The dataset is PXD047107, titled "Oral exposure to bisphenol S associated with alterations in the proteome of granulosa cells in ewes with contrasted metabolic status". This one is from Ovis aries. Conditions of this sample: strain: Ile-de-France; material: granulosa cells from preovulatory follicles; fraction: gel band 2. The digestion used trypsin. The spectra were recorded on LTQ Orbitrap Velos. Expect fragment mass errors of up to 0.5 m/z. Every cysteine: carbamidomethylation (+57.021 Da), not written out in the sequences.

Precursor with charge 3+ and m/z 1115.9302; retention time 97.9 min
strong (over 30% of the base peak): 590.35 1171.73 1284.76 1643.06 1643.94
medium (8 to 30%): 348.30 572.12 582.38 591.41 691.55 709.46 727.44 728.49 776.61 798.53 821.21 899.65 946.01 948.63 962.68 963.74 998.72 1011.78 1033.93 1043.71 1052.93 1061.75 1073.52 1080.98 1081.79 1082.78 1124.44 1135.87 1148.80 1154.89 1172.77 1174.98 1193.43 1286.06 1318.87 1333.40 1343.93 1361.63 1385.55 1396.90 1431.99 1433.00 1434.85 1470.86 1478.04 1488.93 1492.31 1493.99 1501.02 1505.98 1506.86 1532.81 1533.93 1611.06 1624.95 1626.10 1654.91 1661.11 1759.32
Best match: NILIATGSEVTPFPGITIDEDTVVSSTGALSLK (0.80); alternatively anything else (0.20)
Neutral mass: 3344.769 Da
Assigned peaks: 776.61 = y8; 899.65 = b9; 962.68 = y10; 998.72 = b10; 1043.71 = y11-H2O; 1061.75 = y11; 1124.44 = y22^2+; 1174.98 = y23^2+; 1286.06 = b25^2+; 1434.85 = b29-H2O^2+; 1611.06 = b16